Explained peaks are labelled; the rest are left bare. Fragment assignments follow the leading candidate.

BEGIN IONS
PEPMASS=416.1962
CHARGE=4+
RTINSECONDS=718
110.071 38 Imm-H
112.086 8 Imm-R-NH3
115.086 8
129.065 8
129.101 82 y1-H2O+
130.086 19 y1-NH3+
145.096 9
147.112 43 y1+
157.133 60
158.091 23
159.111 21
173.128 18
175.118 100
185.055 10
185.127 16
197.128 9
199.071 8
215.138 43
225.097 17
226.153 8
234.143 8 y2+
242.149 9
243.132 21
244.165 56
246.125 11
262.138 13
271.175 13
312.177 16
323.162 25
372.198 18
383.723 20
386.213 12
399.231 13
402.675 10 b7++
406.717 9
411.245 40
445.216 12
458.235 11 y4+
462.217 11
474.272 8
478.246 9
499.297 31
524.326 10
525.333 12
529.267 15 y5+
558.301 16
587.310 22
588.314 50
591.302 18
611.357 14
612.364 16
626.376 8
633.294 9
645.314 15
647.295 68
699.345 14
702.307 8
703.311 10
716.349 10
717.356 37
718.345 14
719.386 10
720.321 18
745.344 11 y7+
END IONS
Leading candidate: SRKDDDSLSEASHSK (confidence 0.90)
Mods: none | Calculated mass: 1660.7653 Da | Explained intensity: 18% | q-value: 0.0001 | From protein: Zinc finger protein 740 (ZNF740, Q8NDX6) | Location: 64-78 | Species: Homo sapiens | Observed mass: 1660.756 Da | Stretches of unproven order: S1-S7, S9-E10, S12-H13

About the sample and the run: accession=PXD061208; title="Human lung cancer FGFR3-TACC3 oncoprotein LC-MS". The sample was taken from Homo sapiens. Experimental condition: strain: A549; material: cell lysate immunoprecipitate; extract: anti-FLAG immunoprecipitation. enzyme=trypsin. The instrument was Orbitrap Exploris 480, and the fragmentation method was HCD.